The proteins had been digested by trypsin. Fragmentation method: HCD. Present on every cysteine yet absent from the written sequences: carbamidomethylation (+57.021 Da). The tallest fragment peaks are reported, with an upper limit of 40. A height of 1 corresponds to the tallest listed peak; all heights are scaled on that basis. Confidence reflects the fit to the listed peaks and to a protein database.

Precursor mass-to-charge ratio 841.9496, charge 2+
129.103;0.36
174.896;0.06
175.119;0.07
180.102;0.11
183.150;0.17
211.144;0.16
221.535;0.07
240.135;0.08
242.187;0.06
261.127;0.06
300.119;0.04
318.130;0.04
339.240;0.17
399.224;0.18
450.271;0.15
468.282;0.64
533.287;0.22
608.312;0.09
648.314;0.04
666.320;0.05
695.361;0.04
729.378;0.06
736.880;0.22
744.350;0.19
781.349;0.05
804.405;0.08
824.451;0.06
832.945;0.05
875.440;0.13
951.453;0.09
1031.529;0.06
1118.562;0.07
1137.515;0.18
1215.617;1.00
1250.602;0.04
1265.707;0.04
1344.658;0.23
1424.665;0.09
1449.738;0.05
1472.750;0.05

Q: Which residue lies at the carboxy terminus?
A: Arginine, symbol R.

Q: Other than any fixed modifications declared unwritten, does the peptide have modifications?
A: Modifications to report: none.

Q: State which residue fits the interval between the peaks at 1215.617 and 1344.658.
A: Spacing 129.041 -> glutamate (E), residue mass 129.043.

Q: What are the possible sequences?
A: {"PLKEPSGVAGVDGMLGR": 0.99}

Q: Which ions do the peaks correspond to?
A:
mz,ion
175.12,y1
533.29,y5
648.31,y6
804.41,y8
875.44,y9
1031.53,y11
1118.56,y12
1215.62,y13
608.31,y13 2+
1344.66,y14
1472.75,y15
736.88,y15 2+
211.14,b2
339.24,b3
468.28,b4
729.38,y7-H2O
450.27,b4-H2O
183.15,a2
832.95,parent-H2O 2+
242.19,internal LK

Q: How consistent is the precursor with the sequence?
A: Compared with the calculated m/z (841.9483), the error amounts to +1.5 ppm.

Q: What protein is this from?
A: ATP-dependent RNA helicase DDX54 (DDX54, Q8TDD1), residues 466 to 482.